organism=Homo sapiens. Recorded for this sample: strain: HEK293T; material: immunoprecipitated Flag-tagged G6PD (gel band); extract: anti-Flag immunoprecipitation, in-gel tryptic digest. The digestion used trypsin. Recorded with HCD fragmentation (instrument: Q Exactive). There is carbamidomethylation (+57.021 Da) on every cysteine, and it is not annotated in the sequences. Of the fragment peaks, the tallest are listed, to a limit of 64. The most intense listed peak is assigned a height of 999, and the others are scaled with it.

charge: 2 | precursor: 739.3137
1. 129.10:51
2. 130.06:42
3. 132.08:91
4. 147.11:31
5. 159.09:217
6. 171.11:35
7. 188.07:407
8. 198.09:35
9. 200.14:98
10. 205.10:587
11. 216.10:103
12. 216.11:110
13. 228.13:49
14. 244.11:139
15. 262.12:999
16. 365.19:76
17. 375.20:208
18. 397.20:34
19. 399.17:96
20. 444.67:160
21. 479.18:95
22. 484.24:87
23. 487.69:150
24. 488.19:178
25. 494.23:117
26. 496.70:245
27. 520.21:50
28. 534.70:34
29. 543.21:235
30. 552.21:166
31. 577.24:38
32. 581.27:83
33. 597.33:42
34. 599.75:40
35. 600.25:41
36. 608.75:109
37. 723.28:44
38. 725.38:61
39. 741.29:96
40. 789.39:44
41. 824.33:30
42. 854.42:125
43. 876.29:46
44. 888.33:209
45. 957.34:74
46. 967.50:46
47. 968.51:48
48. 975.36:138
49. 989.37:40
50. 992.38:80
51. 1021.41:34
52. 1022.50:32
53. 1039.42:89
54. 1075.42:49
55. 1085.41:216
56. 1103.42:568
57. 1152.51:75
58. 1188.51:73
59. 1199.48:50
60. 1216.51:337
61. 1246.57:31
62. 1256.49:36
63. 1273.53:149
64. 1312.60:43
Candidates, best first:
1) NIHESCM(ox)SQIGW (prob. 99%)
Modified residues: oxidation on M7
Error: +0.2 ppm
Explained intensity: 74%
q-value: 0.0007
Measured neutral mass: 1476.613 Da
Termini: one end was not made by the enzyme
Residues the ladder does not order: N1-I2
Fragment ions: immonium W at 159.09 | internal IG at 171.11 | internal SQ-H2O at 198.09 | a2 at 200.14 | y1 at 205.10 | internal SQ at 216.10 | b2 at 228.13 | y2-H2O at 244.11 | y2 at 262.12 | b3 at 365.19 | y3 at 375.20 | b7^2 at 444.67 | b8-H2O^2 at 479.18 | b8^2 at 488.19 | b4 at 494.23 | b9-H2O^2 at 543.21 | b9^2 at 552.21 | b5 at 581.27 | b10-H2O^2 at 599.75 | b10-NH3^2 at 600.25 | b10^2 at 608.75 | b6-H2O at 723.28 | b6 at 741.29 | b7-CH4SO at 824.33 | b7 at 888.33 | b8-H2O at 957.34 | b8 at 975.36 | b9-CH4SO at 1039.42 | a9 at 1075.42 | b9-H2O at 1085.41 | b9 at 1103.42 | b10-CH4SO at 1152.51 | a10 at 1188.51 | b10-NH3 at 1199.48 | b10 at 1216.51 | b11-NH3 at 1256.49 | b11 at 1273.53